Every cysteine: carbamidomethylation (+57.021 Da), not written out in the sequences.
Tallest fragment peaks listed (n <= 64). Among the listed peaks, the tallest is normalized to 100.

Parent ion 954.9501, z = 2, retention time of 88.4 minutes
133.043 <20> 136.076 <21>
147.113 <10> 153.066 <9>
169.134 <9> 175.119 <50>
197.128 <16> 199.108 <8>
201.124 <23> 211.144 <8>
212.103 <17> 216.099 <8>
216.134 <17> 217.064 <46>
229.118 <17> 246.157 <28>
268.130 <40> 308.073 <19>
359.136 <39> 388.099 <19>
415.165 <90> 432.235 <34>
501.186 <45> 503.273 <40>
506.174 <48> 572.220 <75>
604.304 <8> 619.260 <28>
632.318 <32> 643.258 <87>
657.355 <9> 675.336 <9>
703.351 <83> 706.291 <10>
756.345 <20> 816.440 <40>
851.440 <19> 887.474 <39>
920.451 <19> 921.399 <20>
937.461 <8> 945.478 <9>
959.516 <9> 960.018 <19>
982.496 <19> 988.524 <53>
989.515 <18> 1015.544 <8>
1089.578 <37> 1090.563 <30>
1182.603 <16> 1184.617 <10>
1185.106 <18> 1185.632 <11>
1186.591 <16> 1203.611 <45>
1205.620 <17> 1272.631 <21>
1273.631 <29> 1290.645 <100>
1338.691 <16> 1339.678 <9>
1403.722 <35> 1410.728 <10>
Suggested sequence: [Formyl]-AVCM[Oxidation]LSNTTAIAEAWAR
ID confidence: 0.85
Modified residues: formylation on the N-terminus and oxidation on M4 | Calculated mass: 1907.8870 Da | Share of listed intensity explained: 51% | Bonds covered: 15 of 16 | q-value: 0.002
Ions assigned:
* 133.04 = immonium C(cam)
* 175.12 = y1
* 199.11 = b2
* 201.12 = int(LS)
* 216.10 = int(NT)
* 246.16 = y2
* 308.07 = int(CM[Oxidation])
* 359.14 = b3
* 432.24 = y3
* 503.27 = y4
* 506.17 = b4
* 619.26 = b5
* 632.32 = y5
* 703.35 = y6
* 706.29 = b6
* 816.44 = y7
* 887.47 = y8
* 988.52 = y9
* 1089.58 = y10
* 1186.59 = y11-17
* 1203.61 = y11
* 1272.63 = y12-18
* 1273.63 = y12-17
* 1290.65 = y12
* 1403.72 = y13

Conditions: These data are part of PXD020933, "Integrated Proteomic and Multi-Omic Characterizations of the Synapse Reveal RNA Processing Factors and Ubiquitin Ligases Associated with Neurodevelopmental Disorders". The study covers Homo sapiens and Mus musculus. The digestion used trypsin. How were the spectra acquired? On Q Exactive, using HCD.